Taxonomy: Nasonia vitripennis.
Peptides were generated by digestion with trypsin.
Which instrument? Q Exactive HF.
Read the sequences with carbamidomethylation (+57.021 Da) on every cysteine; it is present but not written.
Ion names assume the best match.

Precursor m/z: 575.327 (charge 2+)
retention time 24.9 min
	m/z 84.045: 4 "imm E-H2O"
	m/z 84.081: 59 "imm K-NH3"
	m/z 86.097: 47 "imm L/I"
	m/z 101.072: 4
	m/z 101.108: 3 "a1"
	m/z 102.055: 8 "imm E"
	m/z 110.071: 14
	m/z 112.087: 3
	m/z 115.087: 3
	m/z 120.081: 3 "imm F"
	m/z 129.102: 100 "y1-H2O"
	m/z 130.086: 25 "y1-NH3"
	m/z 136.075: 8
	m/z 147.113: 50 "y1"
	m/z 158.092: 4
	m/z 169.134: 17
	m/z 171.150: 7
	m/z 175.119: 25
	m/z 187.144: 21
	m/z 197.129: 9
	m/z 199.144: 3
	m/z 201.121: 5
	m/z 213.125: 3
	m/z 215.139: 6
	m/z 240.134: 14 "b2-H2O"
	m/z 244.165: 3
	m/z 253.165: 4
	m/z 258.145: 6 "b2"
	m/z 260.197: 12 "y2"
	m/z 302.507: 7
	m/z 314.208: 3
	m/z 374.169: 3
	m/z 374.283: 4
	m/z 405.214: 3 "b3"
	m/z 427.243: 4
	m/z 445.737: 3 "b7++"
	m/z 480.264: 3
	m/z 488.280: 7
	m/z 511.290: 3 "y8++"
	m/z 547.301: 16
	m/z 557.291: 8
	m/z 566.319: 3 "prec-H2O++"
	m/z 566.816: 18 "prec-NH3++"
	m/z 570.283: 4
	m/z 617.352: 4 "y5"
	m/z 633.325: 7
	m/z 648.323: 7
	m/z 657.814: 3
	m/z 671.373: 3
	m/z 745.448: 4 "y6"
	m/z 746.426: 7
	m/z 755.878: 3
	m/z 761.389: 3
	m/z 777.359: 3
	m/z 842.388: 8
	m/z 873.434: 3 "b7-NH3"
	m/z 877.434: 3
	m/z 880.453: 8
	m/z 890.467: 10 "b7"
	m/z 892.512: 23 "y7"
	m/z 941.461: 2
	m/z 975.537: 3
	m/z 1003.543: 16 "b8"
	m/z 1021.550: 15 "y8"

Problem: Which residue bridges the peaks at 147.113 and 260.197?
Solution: With a residue mass of 113.084, leucine or isoleucine (L/I) matches the gap of 113.084.

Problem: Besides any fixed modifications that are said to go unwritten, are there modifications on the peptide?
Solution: No, there is none to report.

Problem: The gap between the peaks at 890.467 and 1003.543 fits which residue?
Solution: A residue mass of 113.084, that of leucine or isoleucine (L/I), matches the observed gap of 113.076.

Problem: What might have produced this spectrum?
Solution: {"KEFKDELIK": 0.99}

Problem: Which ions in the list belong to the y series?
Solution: y1, y2, y5, y6, y7 and y8.

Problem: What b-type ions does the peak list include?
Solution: b2, b3, b7 and b8.

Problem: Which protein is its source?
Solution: Chitin-binding type-2 domain-containing protein (100122740, A0A7M7HDI1), residues 436 to 444.

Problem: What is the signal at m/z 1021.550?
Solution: Assignment for m/z 1021.550: y8, i.e. the last 8 residues (EFKDELIK), charge 1+.